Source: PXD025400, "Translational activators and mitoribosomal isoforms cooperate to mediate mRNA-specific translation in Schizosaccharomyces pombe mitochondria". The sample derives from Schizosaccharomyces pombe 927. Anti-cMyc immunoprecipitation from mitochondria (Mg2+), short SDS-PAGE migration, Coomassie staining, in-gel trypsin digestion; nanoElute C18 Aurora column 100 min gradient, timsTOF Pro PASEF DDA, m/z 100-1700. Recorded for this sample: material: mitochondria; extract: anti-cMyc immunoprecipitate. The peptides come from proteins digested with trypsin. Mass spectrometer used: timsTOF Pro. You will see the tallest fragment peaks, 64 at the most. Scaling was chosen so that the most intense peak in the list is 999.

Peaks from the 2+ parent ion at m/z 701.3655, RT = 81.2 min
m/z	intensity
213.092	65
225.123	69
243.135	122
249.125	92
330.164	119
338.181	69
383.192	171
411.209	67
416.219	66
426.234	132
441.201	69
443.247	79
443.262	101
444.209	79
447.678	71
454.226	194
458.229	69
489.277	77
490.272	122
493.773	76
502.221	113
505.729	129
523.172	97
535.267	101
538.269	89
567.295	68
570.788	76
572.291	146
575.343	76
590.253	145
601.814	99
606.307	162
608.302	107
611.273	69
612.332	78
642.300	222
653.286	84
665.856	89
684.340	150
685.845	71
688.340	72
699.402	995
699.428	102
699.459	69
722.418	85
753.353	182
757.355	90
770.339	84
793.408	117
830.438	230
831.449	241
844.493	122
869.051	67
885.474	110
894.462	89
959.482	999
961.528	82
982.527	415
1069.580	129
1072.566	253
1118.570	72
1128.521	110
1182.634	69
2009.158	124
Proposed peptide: TDILEMPIGDAVK
Confidence: 90%
Runners-up: none found
PTMs: none
Formula: C61H104N14O21S
Calculated mass: 1400.7221 Da
Precursor mass error: -4.0 ppm
Intensity explained: 35%
Bond coverage: 4 of 12
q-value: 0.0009
Source protein: Putative glycine--tRNA ligase (grs1, Q10179)
Residues: 308-320
Neutral mass: 1400.716 Da
Residues the ladder does not order: T1-I3, P7-K13
Fragment assignments: b(3) 330.16; internal-PIGD 383.19; b(4) 443.25; internal-PIGDA 454.23; b(5) 572.29; y(7) 699.40; y(8) 830.44; y(9) 959.48; y(10) 1072.57